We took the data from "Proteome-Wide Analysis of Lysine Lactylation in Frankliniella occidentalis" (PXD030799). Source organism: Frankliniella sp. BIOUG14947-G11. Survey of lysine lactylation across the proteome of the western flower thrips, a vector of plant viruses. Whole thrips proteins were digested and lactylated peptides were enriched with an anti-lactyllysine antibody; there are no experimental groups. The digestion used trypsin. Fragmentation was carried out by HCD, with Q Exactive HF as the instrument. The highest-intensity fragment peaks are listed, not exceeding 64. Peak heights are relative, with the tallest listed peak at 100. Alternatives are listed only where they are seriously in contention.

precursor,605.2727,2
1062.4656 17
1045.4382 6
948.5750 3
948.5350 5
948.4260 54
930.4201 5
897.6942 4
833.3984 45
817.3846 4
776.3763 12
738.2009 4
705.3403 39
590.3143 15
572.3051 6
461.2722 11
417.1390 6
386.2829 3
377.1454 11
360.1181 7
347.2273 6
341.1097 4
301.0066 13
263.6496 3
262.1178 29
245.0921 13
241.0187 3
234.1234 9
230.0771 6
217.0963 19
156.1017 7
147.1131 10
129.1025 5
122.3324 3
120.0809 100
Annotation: immonium F (120.0809) | y1-H2O (129.1025) | y1 (147.1131) | internal ND (230.0771) | a2 (234.1234) | b2-NH3 (245.0921) | b2 (262.1178) | y2 (347.2273) | b3-NH3 (360.1181) | b3 (377.1454) | b4-NH3 (417.1390) | y3 (461.2722) | y4-H2O (572.3051) | y4 (590.3143) | y5 (705.3403) | y6 (776.3763) | y7 (833.3984) | y8-H2O (930.4201) | y8 (948.4260) | y9 (1062.4656)
Top candidate: FNDGADENK(+72.02)K
Match confidence: 0.85
Lower-ranked matches: none in contention
PTMs: lactylation on K9 | Elemental formula: C50H76N14O21 | Matched intensity: 83% | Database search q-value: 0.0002 | Source protein: ATP synthase subunit alpha (LOC113206634, A0A482JNV8) | Protein positions: 230-239